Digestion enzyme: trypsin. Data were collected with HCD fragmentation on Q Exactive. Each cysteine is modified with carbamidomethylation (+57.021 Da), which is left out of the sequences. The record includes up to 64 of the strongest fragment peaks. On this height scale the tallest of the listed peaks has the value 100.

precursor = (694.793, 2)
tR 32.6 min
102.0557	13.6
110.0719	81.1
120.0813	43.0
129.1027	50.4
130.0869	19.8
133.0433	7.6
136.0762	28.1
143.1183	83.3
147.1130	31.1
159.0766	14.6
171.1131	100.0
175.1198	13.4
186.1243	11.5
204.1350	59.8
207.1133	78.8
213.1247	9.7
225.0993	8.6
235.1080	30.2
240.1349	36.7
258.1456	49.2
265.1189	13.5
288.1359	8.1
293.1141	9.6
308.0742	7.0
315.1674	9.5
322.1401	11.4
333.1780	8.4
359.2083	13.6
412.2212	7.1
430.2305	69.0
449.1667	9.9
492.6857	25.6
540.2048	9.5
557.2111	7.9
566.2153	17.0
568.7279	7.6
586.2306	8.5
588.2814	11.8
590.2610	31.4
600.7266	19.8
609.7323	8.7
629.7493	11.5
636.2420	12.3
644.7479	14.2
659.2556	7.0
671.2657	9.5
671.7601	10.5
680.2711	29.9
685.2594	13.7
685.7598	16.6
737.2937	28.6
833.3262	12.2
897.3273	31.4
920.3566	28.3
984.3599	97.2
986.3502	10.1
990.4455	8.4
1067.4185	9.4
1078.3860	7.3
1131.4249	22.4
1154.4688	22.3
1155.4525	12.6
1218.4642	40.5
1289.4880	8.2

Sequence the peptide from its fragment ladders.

Since the precursor at m/z 694.793 has charge 2+, its neutral mass is 1387.571 Da.

y ladder (C-terminus first), start = water + proton (19.018):
y1 147.1130: +128.0952 = K
y2 204.1350: +57.0220 = G
y3 333.1780: +129.0430 = E
y4 430.2305: +97.0525 = P
y5 590.2610: +160.0305 = C(+57.02)
y6 737.2937: +147.0327 = M(+15.99)
y7 897.3273: +160.0336 = C(+57.02)
y8 984.3599: +87.0326 = S
y9 1131.4249: +147.0650 = F
y10 1218.4642: +87.0393 = S
y11 1289.4880: +71.0238 = A
Remainder from the last y ion to MH+: 99.09 = V

b ions, from the N-terminus, starting at a proton (1.007):
b2 171.1131: +170.1058 = a gap that could be A + V, or G + L/I
b3 258.1456: +87.0325 = S

With a calculated mass of 1387.557 Da, VASFSCM[+15.9949]CPEGK is the matched peptide.

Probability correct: 99%
Matched peaks: y1 147.1130, y2 204.1350, y3 333.1780, y4 430.2305, y5 590.2610, y6 737.2937, y7 897.3273, y7^2 449.1667, y8 984.3599, y8^2 492.6857, y9 1131.4249, y9^2 566.2153, y10 1218.4642, y10^2 609.7323, y11 1289.4880, b2 171.1131, b3 258.1456, y1-H2O 129.1027, y1-NH3 130.0869, y2-H2O 186.1243, y3-H2O 315.1674, y4-H2O 412.2212, y7-CH4SO 833.3262, y8-CH4SO 920.3566, y9-H2O^2 557.2111, y10-CH4SO 1154.4688, y10-H2O^2 600.7266, y11-H2O^2 636.2420, b3-H2O 240.1349, a2 143.1183, int AS 159.0766, int SF-CO 207.1133, int SF 235.1080, int CM[+15.9949] 308.0742, int SFS 322.1401, imm. E 102.0557, imm. F 120.0813, imm. C(cam) 133.0433